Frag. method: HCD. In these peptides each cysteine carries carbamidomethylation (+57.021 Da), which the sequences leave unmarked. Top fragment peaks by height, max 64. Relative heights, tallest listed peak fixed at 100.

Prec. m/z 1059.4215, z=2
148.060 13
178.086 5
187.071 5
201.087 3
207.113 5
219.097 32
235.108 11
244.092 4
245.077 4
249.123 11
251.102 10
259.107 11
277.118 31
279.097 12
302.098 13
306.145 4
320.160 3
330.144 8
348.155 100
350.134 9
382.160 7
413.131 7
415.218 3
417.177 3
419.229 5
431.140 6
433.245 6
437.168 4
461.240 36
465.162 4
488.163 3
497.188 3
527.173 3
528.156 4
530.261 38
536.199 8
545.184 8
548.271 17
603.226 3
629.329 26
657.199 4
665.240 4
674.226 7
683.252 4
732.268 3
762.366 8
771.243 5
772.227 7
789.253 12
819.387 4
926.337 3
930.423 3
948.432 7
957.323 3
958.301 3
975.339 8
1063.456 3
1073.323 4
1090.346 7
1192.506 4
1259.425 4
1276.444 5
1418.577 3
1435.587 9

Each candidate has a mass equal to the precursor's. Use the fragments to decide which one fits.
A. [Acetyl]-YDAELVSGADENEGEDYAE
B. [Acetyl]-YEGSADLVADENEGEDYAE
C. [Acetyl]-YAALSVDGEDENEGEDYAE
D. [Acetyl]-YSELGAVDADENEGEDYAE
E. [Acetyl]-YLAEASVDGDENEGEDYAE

Answer C: [Acetyl]-YAALSVDGEDENEGEDYAE. b and y ions matched: 10 for A, 11 for B, 16 for C, 11 for D and 10 for E.

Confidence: secure, 99%
Peak labels: 148.06 [y1]; 178.09 [a1]; 187.07 [int GE]; 201.09 [y2-18]; 207.11 [int YA-28]; 219.10 [y2]; 235.11 [int YA]; 244.09 [int EN]; 245.08 [int ED]; 249.12 [a2]; 251.10 [int DY-28]; 259.11 [b2-18]; 277.12 [b2]; 279.10 [int DY]; 302.10 [int DGE]; 320.16 [a3]; 330.14 [b3-18]; 348.16 [b3]; 350.13 [int DYA]; 382.16 [y3]; 415.22 [int LSVD]; 431.14 [int GEDE]; 433.25 [a4]; 461.24 [b4]; 465.16 [int GEDY]; 488.16 [int EDEN]; 497.19 [y4]; 530.26 [b5-18]; 548.27 [b5]; 629.33 [b6-18]; 665.24 [y6-18]; 683.25 [y6]; 762.37 [b7]; 819.39 [b8]; 926.34 [y8]; 930.42 [b9-18]; 948.43 [b9]; 1063.46 [b10]; 1192.51 [b11]; 1435.59 [b13]